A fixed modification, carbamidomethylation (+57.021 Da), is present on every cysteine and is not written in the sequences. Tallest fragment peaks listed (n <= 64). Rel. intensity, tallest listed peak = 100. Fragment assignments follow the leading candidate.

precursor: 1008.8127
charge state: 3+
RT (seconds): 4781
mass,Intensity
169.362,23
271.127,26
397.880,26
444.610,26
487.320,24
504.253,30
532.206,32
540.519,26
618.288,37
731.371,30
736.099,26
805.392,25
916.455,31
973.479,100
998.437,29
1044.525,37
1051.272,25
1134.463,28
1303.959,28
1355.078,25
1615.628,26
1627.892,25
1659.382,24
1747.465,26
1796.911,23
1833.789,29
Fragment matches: 504.253 (y4), 618.288 (y5), 731.371 (y6), 916.455 (y8), 1044.525 (y10), 805.392 (b7), 973.479 (b9), 532.206 (int. PDGFD)
Best candidate: YM(ox)NPAIVAPDGFDIIDMTAGGQINSNQR
Confidence: 85%
Modified residues: oxidation on M2 | Molecular formula: C129H202N36O44S2 | Calculated mass: 3023.4117 Da | Error: +1.5 ppm | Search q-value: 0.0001 | Protein: Ras GTPase-activating-like protein IQGAP2 (Iqgap2, Q3UQ44) | Residues: 1108-1135 | Neutral mass: 3023.416 Da | Residues whose order the peaks leave open: Y1-V7, A8-P9, D10-T18, A19-G20, G21-Q22, S25-R28

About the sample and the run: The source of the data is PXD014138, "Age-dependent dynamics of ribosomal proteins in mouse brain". Species: Mus musculus. Conditions of this sample: strain: CD-1 IGS. Digestion was done with trypsin. The instrument was Orbitrap Fusion.